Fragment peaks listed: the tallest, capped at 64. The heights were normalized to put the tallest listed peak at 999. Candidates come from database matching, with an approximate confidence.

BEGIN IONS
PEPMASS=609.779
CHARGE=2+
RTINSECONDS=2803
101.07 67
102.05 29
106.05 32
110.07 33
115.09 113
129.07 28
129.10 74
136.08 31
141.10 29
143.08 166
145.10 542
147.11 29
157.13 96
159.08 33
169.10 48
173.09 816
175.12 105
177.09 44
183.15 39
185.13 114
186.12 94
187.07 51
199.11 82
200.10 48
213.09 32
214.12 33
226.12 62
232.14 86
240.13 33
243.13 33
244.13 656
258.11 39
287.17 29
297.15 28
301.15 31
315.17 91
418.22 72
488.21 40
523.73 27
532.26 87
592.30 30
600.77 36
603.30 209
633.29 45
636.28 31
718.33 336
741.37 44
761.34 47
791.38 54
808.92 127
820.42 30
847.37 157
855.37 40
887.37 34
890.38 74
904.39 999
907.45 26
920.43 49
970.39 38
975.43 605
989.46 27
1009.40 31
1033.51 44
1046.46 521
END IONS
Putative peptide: TAAAGEDANWGR (high)
Modified residues: none
Formula: C50H75N17O19
Calculated monoisotopic mass: 1217.5425 Da
Residues whose order the peaks leave open: T1-A2
Annotated peaks:
m/z 101.07: internal AG-CO
m/z 102.05: imm E
m/z 115.09: internal AA-CO
m/z 129.07: internal AG
m/z 143.08: internal AA
m/z 145.10: a2
m/z 159.08: internal GE-CO
m/z 173.09: b2
m/z 175.12: y1
m/z 187.07: internal GE
m/z 200.10: internal AAG
m/z 214.12: internal AAA
m/z 226.12: b3-H2O
m/z 232.14: y2
m/z 244.13: b3
m/z 258.11: internal AGE
m/z 287.17: a4
m/z 297.15: b4-H2O
m/z 315.17: b4
m/z 418.22: y3
m/z 488.21: y9^2
m/z 523.73: y10^2
m/z 532.26: y4
m/z 600.77: p-H2O^2
m/z 603.30: y5
m/z 718.33: y6
m/z 847.37: y7
m/z 887.37: y8-NH3
m/z 904.39: y8
m/z 970.39: b10-NH3
m/z 975.43: y9
m/z 1046.46: y10

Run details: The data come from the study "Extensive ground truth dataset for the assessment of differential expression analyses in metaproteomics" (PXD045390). The protease here was trypsin. Instrument used: Orbitrap Exploris 480. Fragmentation used: HCD.